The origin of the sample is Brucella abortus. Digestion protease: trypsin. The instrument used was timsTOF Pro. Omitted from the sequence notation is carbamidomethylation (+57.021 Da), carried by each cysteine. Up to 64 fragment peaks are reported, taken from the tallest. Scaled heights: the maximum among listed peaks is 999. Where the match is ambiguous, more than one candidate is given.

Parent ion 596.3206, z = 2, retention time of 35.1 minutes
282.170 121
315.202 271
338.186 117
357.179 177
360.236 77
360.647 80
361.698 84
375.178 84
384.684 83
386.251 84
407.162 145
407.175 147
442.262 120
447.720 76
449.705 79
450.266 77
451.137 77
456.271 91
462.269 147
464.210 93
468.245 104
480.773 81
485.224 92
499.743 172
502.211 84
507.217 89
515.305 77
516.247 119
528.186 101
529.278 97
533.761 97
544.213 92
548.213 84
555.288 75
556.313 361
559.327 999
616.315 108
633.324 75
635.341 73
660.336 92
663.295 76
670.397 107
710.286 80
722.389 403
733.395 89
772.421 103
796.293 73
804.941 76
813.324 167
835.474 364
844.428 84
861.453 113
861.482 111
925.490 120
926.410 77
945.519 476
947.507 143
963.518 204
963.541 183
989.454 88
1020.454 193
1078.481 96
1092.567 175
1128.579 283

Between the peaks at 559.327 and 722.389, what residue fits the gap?
Peak-to-peak difference 163.062; matches tyrosine (Y), residue mass 163.063.

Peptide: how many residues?
Peptide length = 10 residues.

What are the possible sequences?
{"VEQLYPFPAK": 0.90}

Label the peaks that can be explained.
315.202 y3 +PAK | 462.269 y4 +F | 559.327 y5 +P | 722.389 y6 +Y | 361.698 y6^2 | 835.474 y7 +L | 963.541 y8 +Q | 1092.567 y9 +E | 357.179 b3 +VEQ | 633.324 b5 +LY

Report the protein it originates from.
2-oxoglutarate dehydrogenase E1 component (sucA, Q57AX5), residues 915 to 924.

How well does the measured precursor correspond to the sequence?
Error in ppm: -5.8 (calculated m/z 596.3241).

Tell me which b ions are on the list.
b3 and b5.